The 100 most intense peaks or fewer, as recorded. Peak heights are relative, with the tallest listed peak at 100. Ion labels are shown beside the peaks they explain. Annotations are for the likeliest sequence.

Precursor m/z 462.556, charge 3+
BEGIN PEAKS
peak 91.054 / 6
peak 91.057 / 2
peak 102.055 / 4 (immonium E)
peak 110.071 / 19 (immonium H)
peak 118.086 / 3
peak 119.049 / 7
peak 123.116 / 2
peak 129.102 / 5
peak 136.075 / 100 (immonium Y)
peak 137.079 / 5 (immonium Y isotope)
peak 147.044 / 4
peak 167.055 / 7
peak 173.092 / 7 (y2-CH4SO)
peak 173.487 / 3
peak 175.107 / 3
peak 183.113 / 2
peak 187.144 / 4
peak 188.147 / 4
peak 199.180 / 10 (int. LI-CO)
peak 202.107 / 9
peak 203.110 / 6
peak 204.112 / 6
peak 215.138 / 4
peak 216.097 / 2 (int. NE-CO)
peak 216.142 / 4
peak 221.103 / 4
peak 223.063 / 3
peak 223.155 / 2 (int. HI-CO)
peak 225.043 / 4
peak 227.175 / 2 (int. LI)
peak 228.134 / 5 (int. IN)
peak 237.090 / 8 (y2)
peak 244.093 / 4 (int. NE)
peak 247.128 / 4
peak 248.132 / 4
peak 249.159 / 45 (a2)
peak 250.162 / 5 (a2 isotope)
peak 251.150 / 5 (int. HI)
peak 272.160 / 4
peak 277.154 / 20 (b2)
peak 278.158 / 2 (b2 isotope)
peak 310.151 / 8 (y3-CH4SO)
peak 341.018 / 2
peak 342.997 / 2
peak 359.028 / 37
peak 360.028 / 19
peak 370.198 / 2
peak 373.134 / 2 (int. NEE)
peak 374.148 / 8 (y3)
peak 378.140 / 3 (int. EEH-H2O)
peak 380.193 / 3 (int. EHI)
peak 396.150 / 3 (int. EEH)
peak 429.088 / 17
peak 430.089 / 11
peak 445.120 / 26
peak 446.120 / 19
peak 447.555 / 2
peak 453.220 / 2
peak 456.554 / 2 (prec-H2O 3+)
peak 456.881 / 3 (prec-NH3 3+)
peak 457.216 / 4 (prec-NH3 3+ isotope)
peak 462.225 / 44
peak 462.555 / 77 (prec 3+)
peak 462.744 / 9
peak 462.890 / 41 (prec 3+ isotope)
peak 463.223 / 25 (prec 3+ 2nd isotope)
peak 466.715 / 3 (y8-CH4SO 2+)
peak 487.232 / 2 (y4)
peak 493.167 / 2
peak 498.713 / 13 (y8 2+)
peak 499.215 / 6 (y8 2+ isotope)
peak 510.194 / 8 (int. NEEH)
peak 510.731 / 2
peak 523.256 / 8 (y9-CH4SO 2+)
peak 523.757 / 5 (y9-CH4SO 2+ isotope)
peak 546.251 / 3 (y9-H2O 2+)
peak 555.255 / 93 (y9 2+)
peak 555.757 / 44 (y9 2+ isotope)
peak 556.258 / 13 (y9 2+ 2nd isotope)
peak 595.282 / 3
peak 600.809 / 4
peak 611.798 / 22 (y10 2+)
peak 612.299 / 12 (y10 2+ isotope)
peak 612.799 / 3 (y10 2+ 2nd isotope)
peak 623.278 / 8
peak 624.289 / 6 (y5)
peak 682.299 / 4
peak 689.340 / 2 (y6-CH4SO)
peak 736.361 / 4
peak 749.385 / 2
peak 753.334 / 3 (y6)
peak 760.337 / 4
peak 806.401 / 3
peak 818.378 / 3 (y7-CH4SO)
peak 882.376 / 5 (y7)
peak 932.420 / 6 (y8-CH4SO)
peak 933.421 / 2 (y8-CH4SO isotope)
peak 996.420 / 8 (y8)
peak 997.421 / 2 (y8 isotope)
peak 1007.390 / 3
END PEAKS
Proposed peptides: {"YLINEEHIHM[+15.9949]A": 0.99}
Mods: oxidation on M10
Elemental formula: C61H92N16O19S
Calculated monoisotopic mass: 1384.6445 Da
Cleavages seen: 9 of 10
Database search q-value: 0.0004
Residues the ladder does not order: M10-A11

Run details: Origin (species): Homo sapiens. The sample: run type: fraction series; strain: SK-N-MC expressing HLA-A*02:01; material: cells; health: Ewing sarcoma; treatment: interferon gamma; dose: 100 IU/mL; time: 24 h; extract: HLA class I peptides (bb7.2 immunoprecipitation); fraction: 10. The spectra come from peptides that were not subjected to protease digestion. The instrument was Orbitrap Fusion, and the fragmentation method was HCD.